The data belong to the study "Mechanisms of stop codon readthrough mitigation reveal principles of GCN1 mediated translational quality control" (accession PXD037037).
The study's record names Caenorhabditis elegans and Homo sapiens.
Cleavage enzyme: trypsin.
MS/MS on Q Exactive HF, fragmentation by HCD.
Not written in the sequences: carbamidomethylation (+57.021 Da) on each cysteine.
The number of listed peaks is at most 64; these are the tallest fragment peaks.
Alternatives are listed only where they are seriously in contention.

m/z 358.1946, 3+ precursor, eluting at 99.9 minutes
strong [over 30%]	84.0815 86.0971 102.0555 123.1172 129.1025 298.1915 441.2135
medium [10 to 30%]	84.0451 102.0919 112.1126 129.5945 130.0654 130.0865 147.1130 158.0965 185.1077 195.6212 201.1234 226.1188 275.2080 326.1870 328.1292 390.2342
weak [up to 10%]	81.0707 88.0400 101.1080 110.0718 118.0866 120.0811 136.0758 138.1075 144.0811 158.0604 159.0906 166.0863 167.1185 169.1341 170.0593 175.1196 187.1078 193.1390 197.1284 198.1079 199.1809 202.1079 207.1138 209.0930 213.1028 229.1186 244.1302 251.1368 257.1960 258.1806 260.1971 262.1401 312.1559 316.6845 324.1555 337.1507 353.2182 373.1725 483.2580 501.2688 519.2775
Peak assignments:
147.11  y1 +K
275.21  y2 +K
138.11  y2++
390.23  y3 +D
195.62  y3++
519.28  y4 +E
316.68  y5++ +L
326.19  b2 +[Delta:H(2)C(2)]-IW
441.21  b3 +D
129.10  y1-H2O
130.09  y1-NH3
257.20  y2-H2O
258.18  y2-NH3
129.59  y2-NH3++
187.11  y3-NH3++
501.27  y4-H2O
251.14  y4-H2O++
112.11  a1
298.19  a2
201.12  internal DL-CO
229.12  internal DL
244.13  internal DK
373.17  internal EDK
84.05  Imm-E-H2O
84.08  Imm-K-NH3
86.10  Imm-L/I
88.04  Imm-D
101.11  Imm-K
102.06  Imm-E
159.09  Imm-W
Potential peptides:
- [Delta:H(2)C(2)]-IWDLEDKK | medium
- [Delta:H(2)C(2)]-LWDLEDKK | very low
Neutral mass: 1071.562 Da